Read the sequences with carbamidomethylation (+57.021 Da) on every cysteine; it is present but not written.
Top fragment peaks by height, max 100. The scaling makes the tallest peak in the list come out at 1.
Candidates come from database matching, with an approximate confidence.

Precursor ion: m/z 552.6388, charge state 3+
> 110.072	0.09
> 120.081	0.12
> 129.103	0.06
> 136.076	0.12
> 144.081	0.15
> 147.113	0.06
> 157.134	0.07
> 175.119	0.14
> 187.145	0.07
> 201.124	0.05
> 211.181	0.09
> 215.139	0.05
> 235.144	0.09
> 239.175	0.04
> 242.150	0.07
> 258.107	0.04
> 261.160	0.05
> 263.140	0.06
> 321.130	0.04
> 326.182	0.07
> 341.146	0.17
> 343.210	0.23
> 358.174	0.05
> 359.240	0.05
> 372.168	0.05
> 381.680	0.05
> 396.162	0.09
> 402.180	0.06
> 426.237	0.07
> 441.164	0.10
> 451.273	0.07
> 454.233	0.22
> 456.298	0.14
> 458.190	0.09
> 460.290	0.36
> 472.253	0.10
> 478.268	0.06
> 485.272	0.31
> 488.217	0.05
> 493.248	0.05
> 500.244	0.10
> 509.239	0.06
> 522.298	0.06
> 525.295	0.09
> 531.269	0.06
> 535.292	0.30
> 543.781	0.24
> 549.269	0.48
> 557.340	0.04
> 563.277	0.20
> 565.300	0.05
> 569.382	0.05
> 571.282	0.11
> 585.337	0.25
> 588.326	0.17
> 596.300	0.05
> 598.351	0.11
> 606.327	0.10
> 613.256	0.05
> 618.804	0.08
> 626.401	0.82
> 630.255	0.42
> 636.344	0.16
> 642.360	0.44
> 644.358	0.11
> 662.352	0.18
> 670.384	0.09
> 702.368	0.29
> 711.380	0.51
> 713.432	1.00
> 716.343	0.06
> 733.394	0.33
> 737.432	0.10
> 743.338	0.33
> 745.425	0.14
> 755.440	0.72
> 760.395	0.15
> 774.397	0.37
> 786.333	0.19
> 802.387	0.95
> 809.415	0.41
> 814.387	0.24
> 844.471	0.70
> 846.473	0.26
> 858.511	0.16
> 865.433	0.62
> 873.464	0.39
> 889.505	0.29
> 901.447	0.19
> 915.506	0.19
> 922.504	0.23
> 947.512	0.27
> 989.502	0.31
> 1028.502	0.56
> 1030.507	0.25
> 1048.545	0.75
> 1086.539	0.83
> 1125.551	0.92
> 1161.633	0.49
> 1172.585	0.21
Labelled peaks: 175.119 [y1], 343.210 [y3], 456.298 [y4], 569.382 [y5], 626.401 [y6], 755.440 [y7], 636.344 [y12^2], 472.253 [b4], 585.337 [b5], 642.360 [b6], 802.387 [b7], 901.447 [b8], 1030.507 [b9], 326.182 [y3-17], 737.432 [y7-18], 557.340 [a5], 774.397 [a7], 873.464 [a8]
Candidate: RVESLGCVEGLIPAR
Conf.: secure, 99%
Modified residues: only the fixed ones; Chemical formula: C70H122N22O22S; Calculated monoisotopic mass: 1654.8825 Da; Precursor error: +7.3 ppm; Share of listed intensity explained: 24%; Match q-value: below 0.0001; Source protein: Ubiquitin carboxyl-terminal hydrolase family 2 protein (BN1205_083190, V4ZIR0); Location: 2041-2055; Precursor neutral mass: 1654.895 Da; Stretches of unproven order: R1-E3, P13-A14

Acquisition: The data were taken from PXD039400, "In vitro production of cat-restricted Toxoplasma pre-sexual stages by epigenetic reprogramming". Species listed for the study: Homo sapiens and Toxoplasma gondii RH. Experimental condition: strain: RH AP2XII-1 mAID / AP2XI-2 mAID; material: infected human foreskin fibroblast cells; genotype: AP2XII-1 and AP2XI-2 conditional double knockdown (auxin-inducible degron); treatment: indole-3-acetic acid (AP2 depletion); time: 48 h; medium: DMEM with 10% fetal bovine serum. Protease for the digest: trypsin. The instrument was Q Exactive HF.